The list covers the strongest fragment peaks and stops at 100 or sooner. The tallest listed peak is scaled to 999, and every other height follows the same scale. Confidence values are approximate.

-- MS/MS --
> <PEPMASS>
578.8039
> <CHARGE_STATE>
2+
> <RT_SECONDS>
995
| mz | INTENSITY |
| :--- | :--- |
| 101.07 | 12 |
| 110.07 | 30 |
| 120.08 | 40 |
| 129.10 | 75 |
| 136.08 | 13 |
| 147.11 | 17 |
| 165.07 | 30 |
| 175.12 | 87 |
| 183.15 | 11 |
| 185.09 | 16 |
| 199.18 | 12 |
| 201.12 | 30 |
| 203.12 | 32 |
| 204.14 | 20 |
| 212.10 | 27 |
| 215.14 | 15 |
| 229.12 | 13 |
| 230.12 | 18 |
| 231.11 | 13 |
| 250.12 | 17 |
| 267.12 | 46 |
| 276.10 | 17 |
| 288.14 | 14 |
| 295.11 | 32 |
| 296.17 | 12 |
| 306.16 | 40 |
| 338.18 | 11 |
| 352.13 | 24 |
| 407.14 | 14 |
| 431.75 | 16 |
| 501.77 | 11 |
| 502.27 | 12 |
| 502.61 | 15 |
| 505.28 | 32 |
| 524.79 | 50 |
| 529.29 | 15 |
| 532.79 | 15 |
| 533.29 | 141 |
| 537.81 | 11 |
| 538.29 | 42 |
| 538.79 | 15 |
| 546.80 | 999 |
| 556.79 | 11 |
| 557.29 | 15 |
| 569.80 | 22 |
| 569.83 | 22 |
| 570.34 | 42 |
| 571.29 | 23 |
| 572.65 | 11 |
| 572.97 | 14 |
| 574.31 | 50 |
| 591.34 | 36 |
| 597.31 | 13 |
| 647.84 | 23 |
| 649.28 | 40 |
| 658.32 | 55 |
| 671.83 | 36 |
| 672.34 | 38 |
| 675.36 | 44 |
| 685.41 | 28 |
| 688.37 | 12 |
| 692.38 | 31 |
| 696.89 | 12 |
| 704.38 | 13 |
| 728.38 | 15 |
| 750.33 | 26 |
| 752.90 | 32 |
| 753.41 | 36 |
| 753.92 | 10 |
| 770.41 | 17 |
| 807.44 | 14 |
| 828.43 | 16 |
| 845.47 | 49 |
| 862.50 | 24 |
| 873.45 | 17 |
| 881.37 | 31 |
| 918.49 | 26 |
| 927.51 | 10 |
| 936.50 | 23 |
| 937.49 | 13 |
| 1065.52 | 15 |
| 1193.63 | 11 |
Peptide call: M(+15.99)FGLTPYRR
ID confidence: 99%
Elemental formula: C52H81N15O13S
Monoisotopic mass: 1155.5859 Da
Explained intensity: 52%
Bond coverage: 6 of 8
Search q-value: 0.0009
Protein: Heat shock hsp20 proteins family profile (DEACI_2834, A0A8S0WZT9)
Species: Acididesulfobacillus acetoxydans
Fragment annotation: 120.08 [imm(F)], 136.08 [imm(Y)], 175.12 [y1], 231.11 [b2-CH4SO], 267.12 [a2], 288.14 [b3-CH4SO], 295.11 [b2], 296.17 [y4 2+], 338.18 [y5-NH3 2+], 352.13 [b3], 431.75 [y7 2+], 505.28 [y8 2+], 546.80 [p-CH4SO 2+], 569.80 [p-H2O 2+], 574.31 [y4-NH3], 591.34 [y4], 675.36 [y5-NH3], 692.38 [y5], 845.47 [y7-NH3], 862.50 [y7], 918.49 [b8-CH4SO]
Likely interfering peptide: M(+15.99)QMTPMDMR (2+, m/z 578.74): 276.10 [b2], 306.16 [y2], 407.14 [b3], 649.28 [y5], 750.33 [y6], 881.37 [y7]

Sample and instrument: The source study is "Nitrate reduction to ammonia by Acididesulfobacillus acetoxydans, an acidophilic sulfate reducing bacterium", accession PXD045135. Origin (species): Acididesulfobacillus acetoxydans. The sample: strain: DSM 29876; material: cells; medium: anoxic basal medium with glycerol and yeast extract; time: mid-exponential phase; treatment: nitrate as electron acceptor (20 mM nitrate). The digesting enzyme was trypsin. The measurements used Orbitrap Exploris 480 as the mass spectrometer and HCD for fragmentation.